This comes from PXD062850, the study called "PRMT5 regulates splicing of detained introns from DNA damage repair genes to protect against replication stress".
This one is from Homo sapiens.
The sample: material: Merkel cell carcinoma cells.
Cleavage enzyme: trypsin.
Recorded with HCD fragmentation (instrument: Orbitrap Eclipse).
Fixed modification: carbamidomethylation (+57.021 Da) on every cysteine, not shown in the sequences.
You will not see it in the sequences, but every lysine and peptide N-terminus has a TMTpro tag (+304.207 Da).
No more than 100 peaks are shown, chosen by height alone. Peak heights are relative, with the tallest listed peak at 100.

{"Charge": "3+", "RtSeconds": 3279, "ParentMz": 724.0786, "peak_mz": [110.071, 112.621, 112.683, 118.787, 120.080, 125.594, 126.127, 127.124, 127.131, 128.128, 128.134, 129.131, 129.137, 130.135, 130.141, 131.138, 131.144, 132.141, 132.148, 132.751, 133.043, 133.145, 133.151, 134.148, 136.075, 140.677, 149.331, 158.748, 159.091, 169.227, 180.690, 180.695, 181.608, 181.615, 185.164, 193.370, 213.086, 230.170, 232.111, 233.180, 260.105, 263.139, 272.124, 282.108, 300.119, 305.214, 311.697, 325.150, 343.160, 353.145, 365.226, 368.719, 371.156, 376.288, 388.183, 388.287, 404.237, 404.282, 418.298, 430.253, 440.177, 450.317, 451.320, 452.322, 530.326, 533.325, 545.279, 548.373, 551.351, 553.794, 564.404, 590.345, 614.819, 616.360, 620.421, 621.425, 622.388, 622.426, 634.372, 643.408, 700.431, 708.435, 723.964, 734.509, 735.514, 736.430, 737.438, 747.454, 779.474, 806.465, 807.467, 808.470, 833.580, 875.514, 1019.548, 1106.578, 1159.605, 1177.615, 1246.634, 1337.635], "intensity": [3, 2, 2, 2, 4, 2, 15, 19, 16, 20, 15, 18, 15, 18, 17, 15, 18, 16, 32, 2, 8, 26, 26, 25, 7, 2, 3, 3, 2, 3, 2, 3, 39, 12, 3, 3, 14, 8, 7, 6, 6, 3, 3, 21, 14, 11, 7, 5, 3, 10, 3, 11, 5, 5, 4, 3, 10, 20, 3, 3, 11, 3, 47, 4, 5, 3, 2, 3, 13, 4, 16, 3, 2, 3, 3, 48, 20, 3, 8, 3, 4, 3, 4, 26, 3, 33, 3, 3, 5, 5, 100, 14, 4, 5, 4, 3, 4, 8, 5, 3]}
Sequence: VFANAPDSACVIGLK
Certainty: secure, 99%
Molecular formula: C85[13C]14H162N20[15N]4O27S
Monoisotopic mass: 2169.2113 Da
Neutral mass: 2169.214 Da
Order taken from the database: P6-D7
Marked peaks:
807.467 b5
621.425 y3
451.320 y1
736.430 b4
132.148 tag reporter
734.509 y4
133.145 tag reporter
133.151 tag reporter
134.148 tag reporter
282.108 int PDS-H2O
128.128 tag reporter
404.282 b1
622.388 b3
127.124 tag reporter
131.144 tag reporter
130.135 tag reporter
129.131 tag reporter
130.141 tag reporter
132.141 tag reporter
127.131 tag reporter
564.404 y2
128.134 tag reporter
126.127 tag reporter
129.137 tag reporter
131.138 tag reporter
213.086 int PD
808.470 b5 iso1
300.119 int PDS
551.351 b2
305.214 whole tag
1177.615 b9
133.043 imm C(cam)
232.111 int CV-CO
260.105 int CV
779.474 a5
376.288 a1
371.156 int APDS
120.080 imm F
833.580 y5
452.322 y1 iso1
1019.548 b7
1159.605 b9-H2O
622.426 y3 iso1
1106.578 b8
737.438 b4 iso1
708.435 a4
735.514 y4 iso1
1337.635 b10